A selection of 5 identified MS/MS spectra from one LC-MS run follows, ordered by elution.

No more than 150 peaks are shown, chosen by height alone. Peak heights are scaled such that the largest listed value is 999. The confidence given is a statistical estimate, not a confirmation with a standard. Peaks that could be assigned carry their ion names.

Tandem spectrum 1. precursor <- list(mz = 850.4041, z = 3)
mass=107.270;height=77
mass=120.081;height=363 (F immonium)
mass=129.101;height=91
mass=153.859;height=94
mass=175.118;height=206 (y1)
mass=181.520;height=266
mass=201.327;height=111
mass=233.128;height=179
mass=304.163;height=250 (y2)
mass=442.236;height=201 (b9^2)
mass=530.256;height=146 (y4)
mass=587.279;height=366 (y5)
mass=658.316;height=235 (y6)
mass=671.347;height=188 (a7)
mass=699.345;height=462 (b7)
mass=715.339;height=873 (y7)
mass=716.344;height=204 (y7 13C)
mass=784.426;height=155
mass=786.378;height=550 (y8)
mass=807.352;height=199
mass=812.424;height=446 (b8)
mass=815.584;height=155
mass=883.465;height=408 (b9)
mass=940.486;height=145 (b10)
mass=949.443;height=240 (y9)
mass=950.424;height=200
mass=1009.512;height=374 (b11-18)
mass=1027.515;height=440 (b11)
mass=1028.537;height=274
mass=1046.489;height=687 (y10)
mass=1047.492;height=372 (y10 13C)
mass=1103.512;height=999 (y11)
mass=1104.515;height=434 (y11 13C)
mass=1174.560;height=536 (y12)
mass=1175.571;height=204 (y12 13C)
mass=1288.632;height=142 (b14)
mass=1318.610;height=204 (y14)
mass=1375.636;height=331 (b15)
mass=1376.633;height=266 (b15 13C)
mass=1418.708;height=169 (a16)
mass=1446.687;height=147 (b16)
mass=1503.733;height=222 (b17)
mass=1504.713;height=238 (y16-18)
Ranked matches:
1. RGEEGAVLAGSFGGSAGPYAGAGPEER [almost certain, 99%]

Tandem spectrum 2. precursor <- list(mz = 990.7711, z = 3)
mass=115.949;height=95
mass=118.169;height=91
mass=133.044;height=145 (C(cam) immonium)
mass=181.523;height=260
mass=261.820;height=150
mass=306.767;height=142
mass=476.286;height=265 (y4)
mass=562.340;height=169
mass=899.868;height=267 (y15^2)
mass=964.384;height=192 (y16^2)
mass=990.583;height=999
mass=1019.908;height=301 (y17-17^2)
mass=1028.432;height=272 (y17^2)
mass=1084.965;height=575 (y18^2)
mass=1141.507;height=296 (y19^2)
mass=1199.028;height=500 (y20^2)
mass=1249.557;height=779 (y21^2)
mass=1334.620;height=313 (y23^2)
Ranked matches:
1. AAC[+57.0215]GLTDILQEC[+57.0215]SC[+57.0215]ETGNNREDLSTR [highly likely, 90%]

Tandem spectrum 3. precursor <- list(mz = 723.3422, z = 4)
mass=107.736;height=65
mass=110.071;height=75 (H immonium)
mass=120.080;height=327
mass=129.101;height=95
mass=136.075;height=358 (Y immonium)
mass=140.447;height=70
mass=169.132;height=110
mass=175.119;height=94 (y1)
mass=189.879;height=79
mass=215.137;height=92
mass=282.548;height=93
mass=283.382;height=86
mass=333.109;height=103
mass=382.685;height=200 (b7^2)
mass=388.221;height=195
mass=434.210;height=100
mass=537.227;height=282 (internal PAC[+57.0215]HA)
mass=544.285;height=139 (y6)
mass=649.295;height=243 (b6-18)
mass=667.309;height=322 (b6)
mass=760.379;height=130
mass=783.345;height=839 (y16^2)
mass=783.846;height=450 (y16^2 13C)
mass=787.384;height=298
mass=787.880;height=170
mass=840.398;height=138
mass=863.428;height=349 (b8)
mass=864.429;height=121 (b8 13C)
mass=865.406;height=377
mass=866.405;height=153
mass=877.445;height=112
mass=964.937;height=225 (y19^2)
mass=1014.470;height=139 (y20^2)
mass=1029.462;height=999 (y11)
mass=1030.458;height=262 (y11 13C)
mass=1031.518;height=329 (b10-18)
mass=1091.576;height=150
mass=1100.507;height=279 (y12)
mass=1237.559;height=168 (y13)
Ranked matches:
1. DHLDVSPVVSYLPAC[+57.0215]HAPSGEDGGPASR [highly likely, 90%]

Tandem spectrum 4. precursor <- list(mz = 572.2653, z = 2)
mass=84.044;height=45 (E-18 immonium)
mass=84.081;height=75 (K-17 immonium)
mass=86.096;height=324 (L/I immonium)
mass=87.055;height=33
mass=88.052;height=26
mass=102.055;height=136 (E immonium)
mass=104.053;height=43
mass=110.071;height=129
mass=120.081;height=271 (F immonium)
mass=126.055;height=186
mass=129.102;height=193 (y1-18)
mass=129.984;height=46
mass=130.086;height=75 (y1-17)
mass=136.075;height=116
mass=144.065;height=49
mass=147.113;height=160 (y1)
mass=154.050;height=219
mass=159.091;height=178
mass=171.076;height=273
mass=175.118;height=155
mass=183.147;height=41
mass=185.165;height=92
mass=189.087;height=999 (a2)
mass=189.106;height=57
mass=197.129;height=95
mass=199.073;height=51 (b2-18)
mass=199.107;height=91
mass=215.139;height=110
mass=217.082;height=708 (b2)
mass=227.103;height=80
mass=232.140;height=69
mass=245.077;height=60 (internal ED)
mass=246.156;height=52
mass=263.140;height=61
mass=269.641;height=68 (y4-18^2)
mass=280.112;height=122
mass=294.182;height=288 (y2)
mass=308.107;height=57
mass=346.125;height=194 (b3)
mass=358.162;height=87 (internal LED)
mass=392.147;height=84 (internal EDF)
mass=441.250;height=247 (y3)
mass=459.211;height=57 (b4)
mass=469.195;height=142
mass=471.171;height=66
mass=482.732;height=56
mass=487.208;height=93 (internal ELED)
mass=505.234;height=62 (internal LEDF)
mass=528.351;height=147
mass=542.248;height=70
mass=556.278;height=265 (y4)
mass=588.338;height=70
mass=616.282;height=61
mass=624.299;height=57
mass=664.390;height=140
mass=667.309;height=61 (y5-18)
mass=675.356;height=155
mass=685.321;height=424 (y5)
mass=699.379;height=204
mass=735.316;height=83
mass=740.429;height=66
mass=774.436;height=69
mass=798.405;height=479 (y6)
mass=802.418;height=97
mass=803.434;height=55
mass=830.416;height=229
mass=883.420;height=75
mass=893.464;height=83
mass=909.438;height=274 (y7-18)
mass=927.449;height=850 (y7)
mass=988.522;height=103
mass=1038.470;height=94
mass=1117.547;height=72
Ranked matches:
1. SEELEDFFK [almost certain, 99%]

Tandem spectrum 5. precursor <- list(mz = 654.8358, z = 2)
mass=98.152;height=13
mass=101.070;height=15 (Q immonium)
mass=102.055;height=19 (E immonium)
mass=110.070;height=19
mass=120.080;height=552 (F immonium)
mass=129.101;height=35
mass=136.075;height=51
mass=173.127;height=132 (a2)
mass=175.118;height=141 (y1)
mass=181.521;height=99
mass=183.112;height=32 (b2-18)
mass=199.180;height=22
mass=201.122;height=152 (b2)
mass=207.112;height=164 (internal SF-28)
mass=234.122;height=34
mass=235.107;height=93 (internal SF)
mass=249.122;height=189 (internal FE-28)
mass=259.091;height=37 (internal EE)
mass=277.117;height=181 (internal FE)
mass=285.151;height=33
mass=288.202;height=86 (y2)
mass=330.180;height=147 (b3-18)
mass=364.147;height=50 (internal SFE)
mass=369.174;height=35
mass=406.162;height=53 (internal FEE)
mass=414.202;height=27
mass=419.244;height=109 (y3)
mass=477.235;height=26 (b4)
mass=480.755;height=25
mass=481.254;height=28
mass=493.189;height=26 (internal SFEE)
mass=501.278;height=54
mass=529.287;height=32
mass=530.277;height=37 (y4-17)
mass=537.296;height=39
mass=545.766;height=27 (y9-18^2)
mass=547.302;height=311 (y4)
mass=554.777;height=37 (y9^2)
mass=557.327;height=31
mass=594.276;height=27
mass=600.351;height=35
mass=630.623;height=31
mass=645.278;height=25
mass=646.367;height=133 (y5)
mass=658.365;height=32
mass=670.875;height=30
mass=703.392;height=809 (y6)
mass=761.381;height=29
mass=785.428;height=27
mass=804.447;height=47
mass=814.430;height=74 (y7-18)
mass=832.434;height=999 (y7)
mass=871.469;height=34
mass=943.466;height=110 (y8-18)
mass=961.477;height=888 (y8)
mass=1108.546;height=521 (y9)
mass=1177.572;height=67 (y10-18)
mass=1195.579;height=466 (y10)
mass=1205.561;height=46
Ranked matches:
1. LSFEEGVQMLR [almost certain, 99%]

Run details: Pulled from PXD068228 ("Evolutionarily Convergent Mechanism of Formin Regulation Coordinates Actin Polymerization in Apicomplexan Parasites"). Sample from Toxoplasma gondii ME49. Recorded for this sample: strain: ME49; extract: in-gel tryptic digest. Proteolysis: trypsin. Instrument used: Orbitrap Eclipse.